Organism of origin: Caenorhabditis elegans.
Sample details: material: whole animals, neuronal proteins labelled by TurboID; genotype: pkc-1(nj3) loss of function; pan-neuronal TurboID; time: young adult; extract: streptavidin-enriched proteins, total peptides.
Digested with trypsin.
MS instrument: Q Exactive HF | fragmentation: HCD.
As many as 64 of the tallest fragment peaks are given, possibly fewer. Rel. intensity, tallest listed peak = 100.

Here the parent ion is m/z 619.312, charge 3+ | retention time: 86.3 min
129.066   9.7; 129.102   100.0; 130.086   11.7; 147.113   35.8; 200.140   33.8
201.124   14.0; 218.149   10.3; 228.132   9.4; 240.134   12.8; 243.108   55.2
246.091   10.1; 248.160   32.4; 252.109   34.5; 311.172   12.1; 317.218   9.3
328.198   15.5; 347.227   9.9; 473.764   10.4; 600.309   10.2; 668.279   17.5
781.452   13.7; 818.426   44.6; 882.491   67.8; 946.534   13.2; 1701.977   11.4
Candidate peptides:
  HNMGIDIEKGEVADVTK | probable, 90%
Theoretical neutral mass: 1854.9146 Da
Intensity explained: 49%
Source protein: T-complex protein 1 subunit beta (cct-2, P47207)
Position in protein: 468-484
Precursor neutral mass: 1854.914 Da
Residues whose order the peaks leave open: H1-N2, M3-D6, I7-E8, G10-D14
Marked peaks:
129.102,y1-H2O
130.086,y1-NH3
147.113,y1
248.160,y2
252.109,b2
347.227,y3
473.764,y9 2+
668.279,b6
818.426,y8